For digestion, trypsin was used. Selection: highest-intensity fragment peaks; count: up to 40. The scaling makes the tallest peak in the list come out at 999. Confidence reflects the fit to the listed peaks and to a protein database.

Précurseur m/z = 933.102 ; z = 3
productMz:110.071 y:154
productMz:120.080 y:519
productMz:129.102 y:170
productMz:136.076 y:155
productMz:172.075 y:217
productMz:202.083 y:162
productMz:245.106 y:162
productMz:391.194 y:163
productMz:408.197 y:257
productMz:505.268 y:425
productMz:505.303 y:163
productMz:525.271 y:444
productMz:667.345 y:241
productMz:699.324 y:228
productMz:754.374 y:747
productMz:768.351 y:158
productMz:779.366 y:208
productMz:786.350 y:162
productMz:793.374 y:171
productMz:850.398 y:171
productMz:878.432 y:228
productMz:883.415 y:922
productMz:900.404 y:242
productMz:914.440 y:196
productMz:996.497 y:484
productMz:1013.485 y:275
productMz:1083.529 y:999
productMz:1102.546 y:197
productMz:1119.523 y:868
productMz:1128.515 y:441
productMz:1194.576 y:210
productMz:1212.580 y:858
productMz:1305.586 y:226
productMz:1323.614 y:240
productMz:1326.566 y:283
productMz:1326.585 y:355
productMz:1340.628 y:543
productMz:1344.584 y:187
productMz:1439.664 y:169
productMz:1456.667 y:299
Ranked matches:
* YHGPPFSNLDESLQESLESYLESR (very high)
Elemental formula: C123H181N31O44 | Calculated monoisotopic mass: 2796.2879 Da | Share of listed intensity explained: 66% | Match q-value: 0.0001 | Observed mass: 2796.284 Da | Stretches of unproven order: Y1-F6, E11-S12, Y20-L21, E22-R24
Matched peaks:
productMz:110.071 y:154 id:immonium H
productMz:120.080 y:519 id:immonium F
productMz:129.102 y:170 id:unknown
productMz:136.076 y:155 id:immonium Y
productMz:172.075 y:217 id:unknown
productMz:202.083 y:162 id:internal SN
productMz:245.106 y:162 id:unknown
productMz:391.194 y:163 id:y3
productMz:408.197 y:257 id:unknown
productMz:505.268 y:425 id:unknown
productMz:505.303 y:163 id:unknown
productMz:525.271 y:444 id:unknown
productMz:667.345 y:241 id:y5
productMz:699.324 y:228 id:b6
productMz:754.374 y:747 id:y6
productMz:768.351 y:158 id:b7-H2O
productMz:779.366 y:208 id:unknown
productMz:786.350 y:162 id:b7
productMz:793.374 y:171 id:b14^2+
productMz:850.398 y:171 id:unknown
productMz:878.432 y:228 id:unknown
productMz:883.415 y:922 id:y7
productMz:900.404 y:242 id:b8
productMz:914.440 y:196 id:unknown
productMz:996.497 y:484 id:y8
productMz:1013.485 y:275 id:b9
productMz:1083.529 y:999 id:y9
productMz:1102.546 y:197 id:unknown
productMz:1119.523 y:868 id:unknown
productMz:1128.515 y:441 id:b10
productMz:1194.576 y:210 id:y10-H2O
productMz:1212.580 y:858 id:y10
productMz:1305.586 y:226 id:unknown
productMz:1323.614 y:240 id:y11-NH3
productMz:1326.566 y:283 id:b12-H2O
productMz:1326.585 y:355 id:unknown
productMz:1340.628 y:543 id:y11
productMz:1344.584 y:187 id:b12
productMz:1439.664 y:169 id:b13-H2O
productMz:1456.667 y:299 id:unknown